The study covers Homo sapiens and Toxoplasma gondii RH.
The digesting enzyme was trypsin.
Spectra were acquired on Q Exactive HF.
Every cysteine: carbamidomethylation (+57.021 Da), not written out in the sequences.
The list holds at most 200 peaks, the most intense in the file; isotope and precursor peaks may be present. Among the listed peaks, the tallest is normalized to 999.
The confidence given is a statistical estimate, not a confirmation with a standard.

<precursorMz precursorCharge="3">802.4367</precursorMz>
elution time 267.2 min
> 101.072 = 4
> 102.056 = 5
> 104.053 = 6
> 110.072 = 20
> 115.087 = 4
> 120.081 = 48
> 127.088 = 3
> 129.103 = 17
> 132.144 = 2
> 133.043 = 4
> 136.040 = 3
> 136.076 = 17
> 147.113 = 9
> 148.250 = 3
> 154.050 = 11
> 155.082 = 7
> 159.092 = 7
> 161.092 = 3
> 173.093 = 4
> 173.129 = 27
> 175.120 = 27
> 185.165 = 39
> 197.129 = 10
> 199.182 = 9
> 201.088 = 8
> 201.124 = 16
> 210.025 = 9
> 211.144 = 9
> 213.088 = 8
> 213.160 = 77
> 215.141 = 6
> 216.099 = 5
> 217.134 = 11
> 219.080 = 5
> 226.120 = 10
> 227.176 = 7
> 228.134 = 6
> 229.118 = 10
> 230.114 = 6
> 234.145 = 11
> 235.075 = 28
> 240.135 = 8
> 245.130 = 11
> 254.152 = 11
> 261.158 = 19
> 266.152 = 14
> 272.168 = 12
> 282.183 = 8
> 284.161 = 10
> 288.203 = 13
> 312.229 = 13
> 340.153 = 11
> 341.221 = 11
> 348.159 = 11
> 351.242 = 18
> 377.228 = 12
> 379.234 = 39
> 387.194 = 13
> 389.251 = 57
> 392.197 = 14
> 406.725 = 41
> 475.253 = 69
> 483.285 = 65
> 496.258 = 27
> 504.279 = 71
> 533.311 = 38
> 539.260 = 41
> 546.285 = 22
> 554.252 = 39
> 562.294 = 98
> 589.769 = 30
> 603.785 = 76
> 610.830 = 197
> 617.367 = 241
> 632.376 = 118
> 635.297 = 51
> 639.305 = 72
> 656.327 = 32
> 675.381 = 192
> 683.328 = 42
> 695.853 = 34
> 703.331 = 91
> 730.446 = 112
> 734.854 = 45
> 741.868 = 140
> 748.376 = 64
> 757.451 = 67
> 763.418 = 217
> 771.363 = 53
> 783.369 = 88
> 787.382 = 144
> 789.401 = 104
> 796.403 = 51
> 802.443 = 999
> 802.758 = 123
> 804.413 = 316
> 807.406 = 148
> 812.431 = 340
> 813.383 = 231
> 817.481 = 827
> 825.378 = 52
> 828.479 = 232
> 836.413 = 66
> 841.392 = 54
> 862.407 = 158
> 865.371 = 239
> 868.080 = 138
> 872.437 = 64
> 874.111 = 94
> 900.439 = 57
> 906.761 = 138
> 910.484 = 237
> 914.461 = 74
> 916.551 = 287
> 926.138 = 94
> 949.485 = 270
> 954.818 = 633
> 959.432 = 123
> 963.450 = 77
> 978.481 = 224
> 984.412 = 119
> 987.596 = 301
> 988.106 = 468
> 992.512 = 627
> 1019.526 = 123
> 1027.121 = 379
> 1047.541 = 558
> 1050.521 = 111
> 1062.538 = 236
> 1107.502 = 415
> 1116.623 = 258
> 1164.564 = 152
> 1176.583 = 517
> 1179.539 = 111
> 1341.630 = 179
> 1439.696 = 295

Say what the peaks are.
y1 +R = 175.120 | y2 +L = 288.203 | y3 +T = 389.251 | y4 +D = 504.279 | y5 +I = 617.367 | y6 +I = 730.446 | y7 +S = 817.481 | y8 +V = 916.551 | y9 +A = 987.596 | y10 +E = 1116.623 | y17++ = 949.485 | b2 +VL = 213.160 | b3 +V = 312.229 | b10 = 1047.541 | b11 +E = 1176.583 | a2 = 185.165 | precursor+++ = 802.443 | immonium E = 102.056 | immonium H = 110.072

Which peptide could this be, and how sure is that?
VLVPVAHDSEEIEAVSIIDTLR, probability 0.99